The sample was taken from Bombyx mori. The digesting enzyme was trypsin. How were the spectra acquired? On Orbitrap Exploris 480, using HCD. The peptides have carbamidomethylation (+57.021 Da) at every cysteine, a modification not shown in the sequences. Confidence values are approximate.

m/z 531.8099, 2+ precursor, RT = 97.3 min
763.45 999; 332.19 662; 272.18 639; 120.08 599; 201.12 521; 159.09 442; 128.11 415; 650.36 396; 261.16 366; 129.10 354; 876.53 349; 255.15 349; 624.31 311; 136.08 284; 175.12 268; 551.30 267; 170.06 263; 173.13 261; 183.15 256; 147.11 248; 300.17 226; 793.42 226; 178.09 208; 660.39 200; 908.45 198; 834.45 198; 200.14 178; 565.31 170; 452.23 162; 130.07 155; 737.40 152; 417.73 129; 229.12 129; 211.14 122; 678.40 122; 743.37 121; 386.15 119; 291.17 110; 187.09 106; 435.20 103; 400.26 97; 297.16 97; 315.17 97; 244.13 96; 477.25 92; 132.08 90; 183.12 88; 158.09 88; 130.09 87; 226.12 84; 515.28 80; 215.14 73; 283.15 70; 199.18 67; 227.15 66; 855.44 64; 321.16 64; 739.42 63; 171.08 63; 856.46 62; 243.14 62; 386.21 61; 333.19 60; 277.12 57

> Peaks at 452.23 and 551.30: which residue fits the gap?
With a residue mass of 99.07, valine (V) matches the gap of 99.07.

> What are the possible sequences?
WLLVVNYR (confidence 0.99)

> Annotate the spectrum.
136.08 (immonium Y), 158.09 (y1-NH3), 159.09 (immonium W), 175.12 (y1), 272.18 (a2), 300.17 (b2), 321.16 (y2-NH3), 435.20 (y3-NH3), 452.23 (y3), 551.30 (y4), 650.36 (y5), 763.45 (y6), 876.53 (y7)
Probable second peptide in the scan: LDPLFGSWK [z=2] - 147.11 (y1), 229.12 (b2), 333.19 (y2), 477.25 (y4), 624.31 (y5), 737.40 (y6), 834.45 (y7)